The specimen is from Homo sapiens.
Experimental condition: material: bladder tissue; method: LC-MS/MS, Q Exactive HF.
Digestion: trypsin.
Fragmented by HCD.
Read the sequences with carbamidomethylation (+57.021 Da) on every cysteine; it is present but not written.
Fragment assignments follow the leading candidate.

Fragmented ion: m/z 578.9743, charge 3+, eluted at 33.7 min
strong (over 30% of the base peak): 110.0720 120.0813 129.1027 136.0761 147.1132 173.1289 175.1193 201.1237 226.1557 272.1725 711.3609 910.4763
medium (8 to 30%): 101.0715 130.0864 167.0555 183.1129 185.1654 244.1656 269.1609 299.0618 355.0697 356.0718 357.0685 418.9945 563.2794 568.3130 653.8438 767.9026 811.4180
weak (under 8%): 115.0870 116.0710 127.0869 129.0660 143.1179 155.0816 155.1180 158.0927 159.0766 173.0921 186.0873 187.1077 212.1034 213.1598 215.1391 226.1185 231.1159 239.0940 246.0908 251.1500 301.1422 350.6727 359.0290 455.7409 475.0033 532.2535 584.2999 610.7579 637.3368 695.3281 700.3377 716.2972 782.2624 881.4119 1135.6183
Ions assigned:
110.0720 immonium H
158.0927 y1-NH3
159.0766 internal GT
173.1289 a2
175.1193 y1
183.1129 b2-H2O
201.1237 b2
212.1034 internal NP
226.1557 internal PK
251.1500 internal IH
350.6727 y6(2+)
455.7409 y8(2+)
563.2794 y5
568.3130 y10(2+)
653.8438 y12(2+)
700.3377 y6
711.3609 y13(2+)
767.9026 y14(2+)
811.4180 y15(2+)
910.4763 y8
1135.6183 y10
Candidate: LSLDGNPKPIHGTTER
Posterior probability: 99%
Runners-up: none
Modified residues: none
Elemental formula: C74H123N23O25
Monoisotopic mass: 1733.9060 Da
Error: -2.9 ppm
Share of listed intensity explained: 45%
Source protein: SPATS2-like protein (SPATS2L, Q9NUQ6)
Protein's organism: Homo sapiens
Neutral mass: 1733.901 Da